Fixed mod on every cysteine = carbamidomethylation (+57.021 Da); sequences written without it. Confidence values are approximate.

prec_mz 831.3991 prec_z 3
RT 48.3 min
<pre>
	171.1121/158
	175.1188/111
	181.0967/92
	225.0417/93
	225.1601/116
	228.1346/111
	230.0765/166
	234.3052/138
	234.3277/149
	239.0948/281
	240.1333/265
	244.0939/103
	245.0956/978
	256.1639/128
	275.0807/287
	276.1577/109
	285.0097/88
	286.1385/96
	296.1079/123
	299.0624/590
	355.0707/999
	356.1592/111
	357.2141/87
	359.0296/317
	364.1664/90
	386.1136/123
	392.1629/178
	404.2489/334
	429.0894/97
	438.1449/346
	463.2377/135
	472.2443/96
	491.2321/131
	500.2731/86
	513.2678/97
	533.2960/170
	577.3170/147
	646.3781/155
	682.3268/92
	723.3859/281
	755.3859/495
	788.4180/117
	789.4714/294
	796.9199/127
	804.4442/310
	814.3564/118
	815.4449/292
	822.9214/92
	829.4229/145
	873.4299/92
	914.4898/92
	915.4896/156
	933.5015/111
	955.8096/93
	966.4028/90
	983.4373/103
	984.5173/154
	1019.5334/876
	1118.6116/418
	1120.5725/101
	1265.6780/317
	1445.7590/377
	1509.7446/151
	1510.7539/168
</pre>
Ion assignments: 276.1577 (y2 +EK) | 404.2489 (y3 +K) | 533.2960 (y4 +E) | 646.3781 (y5 +L) | 804.4442 (y7 +SA) | 1019.5334 (y9 +SQ) | 1118.6116 (y10 +V) | 1265.6780 (y11 +F) | 1509.7446 (y13 +PM[+15.9949]) | 755.3859 (y13++) | 171.1121 (b2 +LG) | 513.2678 (b5 +VEN) | 983.4373 (b8 +CYF) | 914.4898 (y8-H2O) | 915.4896 (y8-NH3) | 1445.7590 (y13-CH4SO) | 723.3859 (y13-CH4SO++) | 966.4028 (b8-NH3) | 286.1385 (internal GVE) | 392.1629 (internal FPM[+15.9949]) | 438.1449 (internal NCY) | 491.2321 (internal PM[+15.9949]FV) | 500.2731 (internal LEKE) | 1510.7539 (y13 isotope)
Peptide candidates:
#1 LGVENCYFPM[+15.9949]FVSQSALEKEK, 99%
Mods: oxidation on M10; Precursor mass error: -0.3 ppm; Bond coverage: 11 of 20; Protein: Bifunctional glutamate/proline--tRNA ligase (EPRS1, P07814); Species: Homo sapiens; Measured neutral mass: 2491.175 Da

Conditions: Organism: Homo sapiens. Experimental condition: material: lung tissue; clinical group: lung squamous cell carcinoma tumor; method: label-free LC-MS/MS, Q Exactive, basic reversed-phase fractionation; fraction: bRPLC fraction 11. Protease: trypsin. The peptide ions were fragmented by HCD.